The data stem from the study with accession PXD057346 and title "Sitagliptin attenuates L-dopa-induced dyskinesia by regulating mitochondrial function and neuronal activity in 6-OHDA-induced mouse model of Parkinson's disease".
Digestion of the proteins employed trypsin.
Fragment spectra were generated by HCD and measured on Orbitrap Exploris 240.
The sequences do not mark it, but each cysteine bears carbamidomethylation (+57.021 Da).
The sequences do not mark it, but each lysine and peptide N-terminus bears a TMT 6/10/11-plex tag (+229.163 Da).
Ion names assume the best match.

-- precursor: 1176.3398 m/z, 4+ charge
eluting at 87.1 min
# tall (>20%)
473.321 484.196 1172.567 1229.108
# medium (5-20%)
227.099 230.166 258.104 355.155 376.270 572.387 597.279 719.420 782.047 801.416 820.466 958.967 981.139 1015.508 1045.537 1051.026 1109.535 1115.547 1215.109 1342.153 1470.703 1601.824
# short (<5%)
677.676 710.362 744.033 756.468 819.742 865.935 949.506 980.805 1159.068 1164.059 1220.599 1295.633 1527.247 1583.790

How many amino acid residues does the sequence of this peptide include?
35 residues in total.

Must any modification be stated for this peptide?
Yes, oxidation on M32.

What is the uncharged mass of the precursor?
It is 4701.330 Da, since (m/z − 1.00728) × 4 gives that value.

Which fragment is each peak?
int. PE (227.10) | cleaved tag (230.17) | int. EQ (258.10) | int. PEQ (355.16) | y1 (376.27) | y2 (473.32) | int. PEQE (484.20) | y3 (572.39) | int. PEQEI (597.28) | int. PEQEIL (710.36) | y4 (719.42) | b16^3+ (744.03) | y5-CH4SO (756.47) | b17^3+ (782.05) | b10^2+ (801.42) | b18^3+ (819.74) | y5 (820.47) | b11^2+ (865.94) | y6 (949.51) | b13^2+ (958.97) | b22^3+ (980.81) | b22^3+ M+1 (981.14) | b14^2+ (1015.51) | y7-CH4SO (1045.54) | b15^2+ (1051.03) | y7 (1109.54) | b16^2+ (1115.55) | b17-NH3^2+ (1164.06) | b17^2+ (1172.57) | b18-NH3^2+ (1220.60) | b18^2+ (1229.11) | y9 (1295.63) | b20^2+ (1342.15) | b22^2+ (1470.70) | b23^2+ (1527.25) | b24^2+ (1583.79) | b10 (1601.82)

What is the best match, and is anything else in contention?
EKEERGEAVDEGEIAENLPEQEILIQSVCETM[Oxidation]VPK
How sure: 99%

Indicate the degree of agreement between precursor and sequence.
Calc. m/z 1176.3566, error -14.3 ppm.